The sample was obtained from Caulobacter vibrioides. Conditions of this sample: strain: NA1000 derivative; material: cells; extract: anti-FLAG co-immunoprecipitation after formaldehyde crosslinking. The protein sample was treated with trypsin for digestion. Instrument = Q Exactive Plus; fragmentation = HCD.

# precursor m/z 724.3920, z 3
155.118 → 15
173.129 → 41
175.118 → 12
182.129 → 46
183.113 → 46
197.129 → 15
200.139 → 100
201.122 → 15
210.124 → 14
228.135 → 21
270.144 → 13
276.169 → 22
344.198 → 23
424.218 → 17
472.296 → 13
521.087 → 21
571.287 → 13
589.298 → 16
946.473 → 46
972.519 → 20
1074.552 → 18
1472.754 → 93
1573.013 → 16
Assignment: QVPVFKPTTVQGGEGVQMLR
Reliability: 90%
Other possibilities: none in contention
Molecular formula: C96H159N27O28S; Theoretical neutral mass: 2170.1569 Da; Precursor error: -1.2 ppm; Matched intensity: 74%; Bond coverage: 6 of 19; Protein match: Flagellar basal-body rod protein FlgC (flgC, A0A0H3C743); Organism: Caulobacter vibrioides; Precursor neutral mass: 2170.154 Da; Residues whose order the peaks leave open: Q1-V2, P3-K6, P7-V10, G12-Q17, M18-L19
Peak assignments: 173.129 (internal TV-CO), 175.118 (y1), 183.113 (internal TV-H2O), 197.129 (internal VP), 200.139 (a2), 201.122 (internal TV), 210.124 (y3^2), 228.135 (b2), 276.169 (internal FK), 344.198 (internal PVF), 946.473 (y9), 972.519 (y18^2), 1074.552 (y10), 1472.754 (y14)